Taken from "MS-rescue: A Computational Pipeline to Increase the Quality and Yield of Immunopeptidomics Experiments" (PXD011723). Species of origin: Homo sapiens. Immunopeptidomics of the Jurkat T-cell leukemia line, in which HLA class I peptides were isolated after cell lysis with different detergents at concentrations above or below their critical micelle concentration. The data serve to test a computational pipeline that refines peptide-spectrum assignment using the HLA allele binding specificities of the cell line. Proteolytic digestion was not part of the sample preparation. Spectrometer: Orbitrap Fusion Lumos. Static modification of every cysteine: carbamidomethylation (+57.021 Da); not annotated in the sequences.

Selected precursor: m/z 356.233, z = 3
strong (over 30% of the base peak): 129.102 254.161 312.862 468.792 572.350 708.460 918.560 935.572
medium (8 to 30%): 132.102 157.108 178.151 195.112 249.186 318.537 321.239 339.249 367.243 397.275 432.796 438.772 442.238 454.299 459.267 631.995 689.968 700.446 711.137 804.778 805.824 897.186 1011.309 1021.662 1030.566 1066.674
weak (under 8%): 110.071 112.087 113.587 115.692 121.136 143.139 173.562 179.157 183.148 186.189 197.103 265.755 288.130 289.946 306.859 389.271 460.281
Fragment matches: immonium R-NH3 = 112.09, y1 = 132.10, b2 = 254.16, a3 = 339.25, b3 = 367.24, y5 = 572.35, y6 = 700.45, b6 = 708.46, b8-NH3 = 918.56, prec = 1066.67
Peptide candidates: {"RPLKGRINL": "99%"}
Calculated monoisotopic mass: 1065.6771 Da; Backbone bonds with an ion: 5 of 8; Source protein: Dihydrofolate reductase (DHFR, P00374); Location: 66-74; Organism: Homo sapiens; Neutral mass: 1065.677 Da; Order not fixed by the main ion series: R1-P2, G5-R6, I7-N8